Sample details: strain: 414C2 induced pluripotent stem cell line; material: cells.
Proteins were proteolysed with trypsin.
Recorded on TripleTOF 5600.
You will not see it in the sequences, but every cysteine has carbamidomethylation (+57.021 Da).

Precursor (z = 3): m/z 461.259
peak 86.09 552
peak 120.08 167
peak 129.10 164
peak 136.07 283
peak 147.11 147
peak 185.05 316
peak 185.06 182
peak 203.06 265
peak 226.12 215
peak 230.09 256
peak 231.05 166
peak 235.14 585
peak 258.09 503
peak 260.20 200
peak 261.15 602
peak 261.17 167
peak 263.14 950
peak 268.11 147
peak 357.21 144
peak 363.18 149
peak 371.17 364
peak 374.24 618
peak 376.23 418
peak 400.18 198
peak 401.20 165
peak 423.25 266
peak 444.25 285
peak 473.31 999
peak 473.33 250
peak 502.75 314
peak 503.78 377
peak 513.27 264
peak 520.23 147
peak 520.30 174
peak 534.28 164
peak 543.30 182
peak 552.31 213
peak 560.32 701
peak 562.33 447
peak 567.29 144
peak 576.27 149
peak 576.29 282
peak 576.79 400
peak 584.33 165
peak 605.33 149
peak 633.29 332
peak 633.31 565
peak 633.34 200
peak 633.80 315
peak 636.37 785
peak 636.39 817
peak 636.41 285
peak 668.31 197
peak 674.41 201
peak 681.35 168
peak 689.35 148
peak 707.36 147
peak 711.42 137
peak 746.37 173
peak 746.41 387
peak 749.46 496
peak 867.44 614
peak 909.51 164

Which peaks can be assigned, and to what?
| m/z | ion |
|---|---|
| 374.24 | y3 +LNK |
| 473.31 | y4 +V |
| 636.37 | y5 +Y |
| 749.46 | y6 +I |
| 503.78 | y8 2+ +PC |
| 560.32 | y9 2+ +I |
| 263.14 | b2 +VY |
| 376.23 | b3 +I |
| 633.31 | b5 +PC |
| 746.41 | b6 +I |
| 357.21 | y3-NH3 |
| 633.34 | y10-NH3 2+ |
| 235.14 | a2 |
| 371.17 | int(IPC) |
| 86.09 | imm L/I |

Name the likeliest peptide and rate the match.
VYIPCIYVLNK - firm, 98%

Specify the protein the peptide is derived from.
Developmentally-regulated GTP-binding protein 1 (DRG1, Q9Y295), residues 239 to 249.